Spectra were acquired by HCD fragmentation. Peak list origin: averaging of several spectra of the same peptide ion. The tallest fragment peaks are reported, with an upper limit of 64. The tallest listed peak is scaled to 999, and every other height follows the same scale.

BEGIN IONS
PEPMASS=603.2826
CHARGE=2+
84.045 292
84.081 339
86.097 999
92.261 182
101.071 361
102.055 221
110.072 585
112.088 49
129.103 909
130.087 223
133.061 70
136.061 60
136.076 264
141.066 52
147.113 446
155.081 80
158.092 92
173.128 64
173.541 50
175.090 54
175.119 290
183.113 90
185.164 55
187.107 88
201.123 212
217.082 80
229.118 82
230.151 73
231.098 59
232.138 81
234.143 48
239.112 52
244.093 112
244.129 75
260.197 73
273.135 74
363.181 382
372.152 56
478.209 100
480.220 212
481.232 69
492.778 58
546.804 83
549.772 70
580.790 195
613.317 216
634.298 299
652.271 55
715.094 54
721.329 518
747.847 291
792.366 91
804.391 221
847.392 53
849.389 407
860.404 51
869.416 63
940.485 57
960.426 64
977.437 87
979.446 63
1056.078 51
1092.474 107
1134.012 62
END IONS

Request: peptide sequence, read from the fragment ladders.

With a charge of 2+, the precursor at m/z 603.2826 amounts to 1204.551 Da as a neutral molecule.

y fragments, read from the C-terminus, starting with one water and one proton (19.018):
y1 175.119: +156.101 = R
y2 232.138: +57.019 = G
y3 363.181: +131.043 = M
y4 478.209: +115.028 = D
y? 634.298: +156.089 = possibly R, or G + V
y? 721.329: +87.031 = S
y? 792.366: +71.037 = A
y? 849.389: +57.023 = G
y? 977.437: +128.048 = Q
y? 1092.474: +115.037 = D
Intact peptide (MH+) less the final y ion: 113.08 = L/I

That gives LDQGAS{156.089}DMGR; these steps do not settle the rest. I and L are not distinguished.

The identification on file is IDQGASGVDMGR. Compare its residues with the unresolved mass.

156.089 = GV (calculated 156.090)
Its calculated mass is 1204.551 Da, and the precursor gives 1204.551.

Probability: 0.99
Peak identities:
mz,ion
84.045,Imm-Q-NH3
86.097,Imm-L/I
101.071,Imm-Q
112.088,Imm-R-NH3
158.092,y1-NH3
175.119,y1
201.123,a2
229.118,b2
232.138,y2
244.129,internal SGV
363.181,y3
372.152,internal DQGA
478.209,y4
480.220,y10-H2O^2+
634.298,y6
721.329,y7
792.366,y8
849.389,y9
960.426,y10-NH3
977.437,y10
1092.474,y11